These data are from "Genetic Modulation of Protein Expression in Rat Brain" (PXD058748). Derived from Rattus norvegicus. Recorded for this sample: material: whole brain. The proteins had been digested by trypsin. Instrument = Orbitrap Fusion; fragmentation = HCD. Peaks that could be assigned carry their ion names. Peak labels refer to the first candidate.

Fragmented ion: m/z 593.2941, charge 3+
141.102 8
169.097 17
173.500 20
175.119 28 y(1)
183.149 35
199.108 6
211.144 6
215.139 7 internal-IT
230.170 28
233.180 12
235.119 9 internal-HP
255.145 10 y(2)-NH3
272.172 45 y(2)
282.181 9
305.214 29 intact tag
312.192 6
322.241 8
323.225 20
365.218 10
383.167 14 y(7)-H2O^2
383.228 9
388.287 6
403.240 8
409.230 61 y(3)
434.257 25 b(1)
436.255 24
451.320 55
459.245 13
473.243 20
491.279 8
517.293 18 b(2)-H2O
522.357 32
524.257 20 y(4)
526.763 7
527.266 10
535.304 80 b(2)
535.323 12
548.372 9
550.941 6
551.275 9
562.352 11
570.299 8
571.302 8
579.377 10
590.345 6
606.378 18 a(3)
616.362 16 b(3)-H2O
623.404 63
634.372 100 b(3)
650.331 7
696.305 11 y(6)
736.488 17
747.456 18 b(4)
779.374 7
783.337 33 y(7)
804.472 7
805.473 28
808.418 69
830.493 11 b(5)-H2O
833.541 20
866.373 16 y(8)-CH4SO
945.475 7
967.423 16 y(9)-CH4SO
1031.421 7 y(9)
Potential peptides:
1. [+304.2071]-ETVITM[+15.9949]SGDDHPR, very strong
Formula: C67[13C]7H121N19[15N]2O27S; Theoretical neutral mass: 1776.8637 Da; Error: -1.8 ppm; Share of listed intensity explained: 46%; Taxon: Rattus norvegicus; Order not fixed by the main ion series: T5-M6, G8-D9